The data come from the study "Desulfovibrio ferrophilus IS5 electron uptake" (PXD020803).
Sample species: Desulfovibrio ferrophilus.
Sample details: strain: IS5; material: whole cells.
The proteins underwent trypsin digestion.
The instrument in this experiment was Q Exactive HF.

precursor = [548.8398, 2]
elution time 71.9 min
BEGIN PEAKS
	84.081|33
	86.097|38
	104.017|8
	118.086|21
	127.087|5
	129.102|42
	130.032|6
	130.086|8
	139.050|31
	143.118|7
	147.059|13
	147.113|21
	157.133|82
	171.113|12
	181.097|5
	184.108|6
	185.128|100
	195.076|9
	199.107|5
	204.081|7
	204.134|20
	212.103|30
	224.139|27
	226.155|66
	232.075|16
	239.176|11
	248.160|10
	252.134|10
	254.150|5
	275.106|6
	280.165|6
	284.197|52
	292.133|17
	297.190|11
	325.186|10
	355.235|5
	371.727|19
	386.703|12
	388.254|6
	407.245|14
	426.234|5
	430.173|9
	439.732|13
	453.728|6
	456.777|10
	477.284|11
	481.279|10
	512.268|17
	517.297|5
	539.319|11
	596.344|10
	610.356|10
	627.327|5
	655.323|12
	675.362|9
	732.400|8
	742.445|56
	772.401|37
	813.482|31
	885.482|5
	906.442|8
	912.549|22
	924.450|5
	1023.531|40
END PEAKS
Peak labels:
147.11  y1+ +K
204.13  y2+ +G
388.25  y4+ +AL
517.30  y5+ +E
742.45  y7+ +PK
371.73  y7++
813.48  y8+ +A
407.25  y8++
912.55  y9+ +V
456.78  y9++
185.13  b2+ +AL
284.20  b3+ +V
355.24  b4+ +A
129.10  y1-H2O+
130.09  y1-NH3+
157.13  a2+
143.12  VA-CO internal
171.11  VA internal
226.16  PK internal
297.19  APK internal
426.23  APKE internal
539.32  PKEAL internal
596.34  PKEALG internal
84.08  K-NH3 immonium
86.10  L/I immonium
Top hit: ALVAPKEALGK, probability 99%
Chemical formula: C50H89N13O14 | Calculated mass: 1095.6652 Da | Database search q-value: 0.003 | Observed mass: 1095.665 Da | Specificity: one end was not made by the enzyme | Order not fixed by the main ion series: A1-L2, P5-K6, A8-L9